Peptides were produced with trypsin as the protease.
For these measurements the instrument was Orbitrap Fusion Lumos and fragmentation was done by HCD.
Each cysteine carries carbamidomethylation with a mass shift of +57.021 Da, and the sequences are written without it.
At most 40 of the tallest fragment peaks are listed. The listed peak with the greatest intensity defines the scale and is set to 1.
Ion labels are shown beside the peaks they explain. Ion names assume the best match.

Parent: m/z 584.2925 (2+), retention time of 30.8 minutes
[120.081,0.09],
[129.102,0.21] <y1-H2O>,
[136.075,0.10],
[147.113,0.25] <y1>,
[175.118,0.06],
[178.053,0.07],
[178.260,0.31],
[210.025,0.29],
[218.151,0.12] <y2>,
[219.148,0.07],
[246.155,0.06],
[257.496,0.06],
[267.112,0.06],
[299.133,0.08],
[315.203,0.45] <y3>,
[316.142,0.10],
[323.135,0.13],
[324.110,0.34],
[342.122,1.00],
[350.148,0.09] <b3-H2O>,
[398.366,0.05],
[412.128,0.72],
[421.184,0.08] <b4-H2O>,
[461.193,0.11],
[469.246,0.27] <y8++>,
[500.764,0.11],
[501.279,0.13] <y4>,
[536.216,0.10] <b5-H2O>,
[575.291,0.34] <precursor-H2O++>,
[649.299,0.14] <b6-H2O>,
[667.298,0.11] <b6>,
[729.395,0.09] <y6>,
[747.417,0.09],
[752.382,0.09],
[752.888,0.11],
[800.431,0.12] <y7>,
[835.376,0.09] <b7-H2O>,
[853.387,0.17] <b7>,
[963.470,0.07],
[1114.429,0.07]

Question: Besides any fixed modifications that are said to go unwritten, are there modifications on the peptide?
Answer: No.

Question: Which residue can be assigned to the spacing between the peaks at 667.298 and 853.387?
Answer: The difference is 186.089, which corresponds to tryptophan (W), residue mass 186.079.

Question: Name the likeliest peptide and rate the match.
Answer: ETHADLWPAK
Reliability: 0.99

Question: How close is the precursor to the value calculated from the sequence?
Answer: The theoretical m/z is 584.2933, which gives an error of -1.3 ppm.

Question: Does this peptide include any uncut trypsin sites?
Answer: Missed sites: 0.

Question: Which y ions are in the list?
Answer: y1, y2, y3, y4, y6, y7 and y8.

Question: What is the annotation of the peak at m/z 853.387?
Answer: The ion b7 accounts for m/z 853.387: the first 7 residues (ETHADLW), charge 1+.